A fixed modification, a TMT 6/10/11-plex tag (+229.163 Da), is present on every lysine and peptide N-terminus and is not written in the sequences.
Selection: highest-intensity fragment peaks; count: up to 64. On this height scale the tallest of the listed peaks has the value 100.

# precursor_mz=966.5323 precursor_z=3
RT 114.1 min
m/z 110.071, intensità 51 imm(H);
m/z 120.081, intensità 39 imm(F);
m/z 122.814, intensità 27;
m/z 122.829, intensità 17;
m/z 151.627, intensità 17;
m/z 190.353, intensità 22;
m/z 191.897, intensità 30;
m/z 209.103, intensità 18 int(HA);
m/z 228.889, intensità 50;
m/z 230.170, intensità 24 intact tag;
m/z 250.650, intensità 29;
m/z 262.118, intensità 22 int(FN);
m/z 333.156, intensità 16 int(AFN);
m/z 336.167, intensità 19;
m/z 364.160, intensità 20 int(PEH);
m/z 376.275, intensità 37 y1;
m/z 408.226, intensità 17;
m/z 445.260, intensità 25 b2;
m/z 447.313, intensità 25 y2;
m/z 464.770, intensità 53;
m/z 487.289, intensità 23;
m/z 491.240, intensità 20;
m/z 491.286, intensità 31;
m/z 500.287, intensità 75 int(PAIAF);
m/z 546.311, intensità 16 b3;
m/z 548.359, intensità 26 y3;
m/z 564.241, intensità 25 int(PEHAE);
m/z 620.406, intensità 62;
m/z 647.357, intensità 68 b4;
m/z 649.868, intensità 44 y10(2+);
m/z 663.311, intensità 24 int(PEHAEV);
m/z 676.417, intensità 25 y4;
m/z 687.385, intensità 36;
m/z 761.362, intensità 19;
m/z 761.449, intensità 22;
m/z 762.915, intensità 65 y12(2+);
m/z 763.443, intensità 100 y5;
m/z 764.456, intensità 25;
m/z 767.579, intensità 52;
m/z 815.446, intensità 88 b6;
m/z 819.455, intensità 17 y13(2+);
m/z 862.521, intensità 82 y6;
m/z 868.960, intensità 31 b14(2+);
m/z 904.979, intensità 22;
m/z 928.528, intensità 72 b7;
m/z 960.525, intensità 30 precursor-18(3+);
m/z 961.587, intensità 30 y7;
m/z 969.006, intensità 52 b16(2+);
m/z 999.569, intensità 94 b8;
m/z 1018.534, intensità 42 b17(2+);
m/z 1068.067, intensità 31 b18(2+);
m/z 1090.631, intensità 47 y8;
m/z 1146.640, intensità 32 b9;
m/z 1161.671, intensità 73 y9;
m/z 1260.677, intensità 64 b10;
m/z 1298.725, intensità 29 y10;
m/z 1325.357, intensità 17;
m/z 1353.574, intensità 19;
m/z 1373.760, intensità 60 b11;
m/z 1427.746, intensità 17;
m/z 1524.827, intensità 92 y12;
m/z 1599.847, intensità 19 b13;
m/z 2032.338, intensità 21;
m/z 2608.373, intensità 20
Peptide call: SQTTPAIAFNLPEHAEVVSQTAK (confidence 99%)
PTMs: only the fixed ones
Formula: C123[13C]8H211N31[15N]2O40
Calculated monoisotopic mass: 2896.5700 Da
Mass error: +1.7 ppm
Intensity explained: 72%
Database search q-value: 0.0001
Order not fixed by the main ion series: S1-Q2, P5-A6, P12-E13

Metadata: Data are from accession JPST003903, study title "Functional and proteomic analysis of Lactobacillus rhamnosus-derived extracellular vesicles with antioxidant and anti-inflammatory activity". This sample is of Lacticaseibacillus rhamnosus origin. Proteins were digested with trypsin. The fragments were produced by HCD.